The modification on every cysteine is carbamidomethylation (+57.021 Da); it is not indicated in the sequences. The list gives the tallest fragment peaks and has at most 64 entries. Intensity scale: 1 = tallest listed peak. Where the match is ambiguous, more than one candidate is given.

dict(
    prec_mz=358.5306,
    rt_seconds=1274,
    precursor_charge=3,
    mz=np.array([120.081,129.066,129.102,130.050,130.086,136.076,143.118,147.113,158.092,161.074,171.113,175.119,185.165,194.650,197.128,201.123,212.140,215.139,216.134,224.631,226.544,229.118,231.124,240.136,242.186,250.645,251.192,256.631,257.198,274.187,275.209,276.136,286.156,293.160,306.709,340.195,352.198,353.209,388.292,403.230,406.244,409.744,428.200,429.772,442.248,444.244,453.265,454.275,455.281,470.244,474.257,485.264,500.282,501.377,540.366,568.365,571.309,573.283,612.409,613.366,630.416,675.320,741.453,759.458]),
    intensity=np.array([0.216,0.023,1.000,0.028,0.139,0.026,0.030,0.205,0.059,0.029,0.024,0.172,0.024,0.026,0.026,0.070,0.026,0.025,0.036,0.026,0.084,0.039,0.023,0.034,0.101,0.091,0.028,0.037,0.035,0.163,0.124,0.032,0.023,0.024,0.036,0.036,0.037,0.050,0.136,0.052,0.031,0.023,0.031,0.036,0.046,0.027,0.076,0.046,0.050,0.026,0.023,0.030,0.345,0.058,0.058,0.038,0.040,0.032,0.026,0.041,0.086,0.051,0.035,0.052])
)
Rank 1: NAM(ox)KIPEVR
ID confidence: 0.99
Other contenders: none
Modified residues: oxidation on M3 | Molecular formula: C45H80N14O14S | Calculated monoisotopic mass: 1072.5699 Da | Mass error: +0.1 ppm | Explained intensity: 20% | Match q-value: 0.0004 | Protein: Protein translocase subunit SecY (secY, H9UD77) | Protein's organism: Fervidobacterium pennivorans | Residues the ladder does not order: N1-K4
Annotation:
158.092,a2
175.119,y1
250.645,y4++
274.187,y2
403.230,y3
500.282,y4
613.366,y5

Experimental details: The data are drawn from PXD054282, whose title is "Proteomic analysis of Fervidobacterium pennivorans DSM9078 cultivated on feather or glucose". The sample originates from Fervidobacterium pennivorans DSM 9078. The protein sample was treated with trypsin for digestion. Spectrometer: Orbitrap Exploris 480.